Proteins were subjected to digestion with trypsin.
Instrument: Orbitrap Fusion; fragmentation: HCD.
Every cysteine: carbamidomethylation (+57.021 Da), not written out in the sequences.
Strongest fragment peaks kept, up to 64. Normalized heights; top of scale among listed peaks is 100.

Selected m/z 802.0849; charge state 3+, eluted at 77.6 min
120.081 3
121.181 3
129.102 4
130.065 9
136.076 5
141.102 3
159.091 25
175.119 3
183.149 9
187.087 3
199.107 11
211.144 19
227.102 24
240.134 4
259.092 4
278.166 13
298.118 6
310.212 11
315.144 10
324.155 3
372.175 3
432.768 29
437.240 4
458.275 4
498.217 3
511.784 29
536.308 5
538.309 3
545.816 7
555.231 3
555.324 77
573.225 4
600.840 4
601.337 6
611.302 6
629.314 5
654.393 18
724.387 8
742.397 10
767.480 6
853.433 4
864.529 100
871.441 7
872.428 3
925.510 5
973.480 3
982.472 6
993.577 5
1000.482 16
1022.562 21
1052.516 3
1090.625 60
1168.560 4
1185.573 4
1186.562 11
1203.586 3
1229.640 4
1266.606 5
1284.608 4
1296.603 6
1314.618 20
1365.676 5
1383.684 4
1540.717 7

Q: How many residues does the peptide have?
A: Residue count: 20.

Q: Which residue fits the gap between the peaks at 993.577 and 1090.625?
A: The residue matching the gap of 97.048 is proline (P), residue mass 97.053.

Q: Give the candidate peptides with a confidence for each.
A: {"EKEELIEEWQPEPLVPPVSR": "99%"}

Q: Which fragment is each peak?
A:
mz,ion
175.119,y1 +R
458.275,y4 +PVS
555.324,y5 +P
278.166,y5^2
654.393,y6 +V
767.480,y7 +L
864.529,y8 +P
432.768,y8^2
993.577,y9 +E
1090.625,y10 +P
545.816,y10^2
629.314,b5
742.397,b6 +I
871.441,b7 +E
1000.482,b8 +E
1186.562,b9 +W
1314.618,b10 +Q
1540.717,b12 +PE
600.840,y11-18^2
601.337,y11-17^2
240.134,b2-18
498.217,b4-18
611.302,b5-18
724.387,b6-18
853.433,b7-18
982.472,b8-18
1168.560,b9-18
1296.603,b10-18
183.149,internal PL-28
199.107,internal PE-28
211.144,internal PL
227.102,internal PE
259.092,internal EE
310.212,internal PLV
315.144,internal WQ
324.155,internal PEP
372.175,internal EEL
437.240,internal PEPL
536.308,internal PEPLV
159.091,W immonium

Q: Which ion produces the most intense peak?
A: Identity of m/z 864.529: y8 - the last 8 residues (PLVPPVSR), charge 1+.

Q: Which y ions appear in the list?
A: y1, y4, y5, y6, y7, y8, y9 and y10.

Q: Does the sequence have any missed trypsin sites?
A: No cut occurred after K2, so the count is 1.